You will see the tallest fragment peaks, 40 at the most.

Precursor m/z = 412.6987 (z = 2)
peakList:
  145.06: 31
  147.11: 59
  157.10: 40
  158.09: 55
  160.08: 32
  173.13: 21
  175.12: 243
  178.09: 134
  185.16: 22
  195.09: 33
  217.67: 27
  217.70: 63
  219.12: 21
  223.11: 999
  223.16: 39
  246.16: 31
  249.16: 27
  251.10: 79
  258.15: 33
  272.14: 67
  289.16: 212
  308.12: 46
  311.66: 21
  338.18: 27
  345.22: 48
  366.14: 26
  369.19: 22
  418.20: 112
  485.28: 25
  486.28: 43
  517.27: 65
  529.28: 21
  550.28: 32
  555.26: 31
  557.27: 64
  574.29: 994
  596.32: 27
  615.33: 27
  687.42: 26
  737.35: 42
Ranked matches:
* SYGVENR: 0.99
Molecular formula: C34H53N11O13
Mass error: +0.5 ppm
Bonds covered: 6 of 6
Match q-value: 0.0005
Species: Homo sapiens
Measured neutral mass: 823.383 Da
Order not shown by the fragments: none
Explained peaks: 157.10 int(GV); 158.09 y1-NH3+; 175.12 y1+; 223.11 a2+; 251.10 b2+; 272.14 y2-NH3+; 289.16 y2+; 308.12 b3+; 418.20 y3+; 517.27 y4+; 557.27 y5-NH3+; 574.29 y5+; 737.35 y6+

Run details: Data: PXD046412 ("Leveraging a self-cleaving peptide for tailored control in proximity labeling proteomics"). Species sampled: Homo sapiens. Experimental condition: material: cells; extract: streptavidin pull-down of biotinylated proteins. Protease: trypsin. The peptides were measured on Q Exactive HF. Processing: isotope clusters collapsed and converted to charge 1; other peaks left as measured.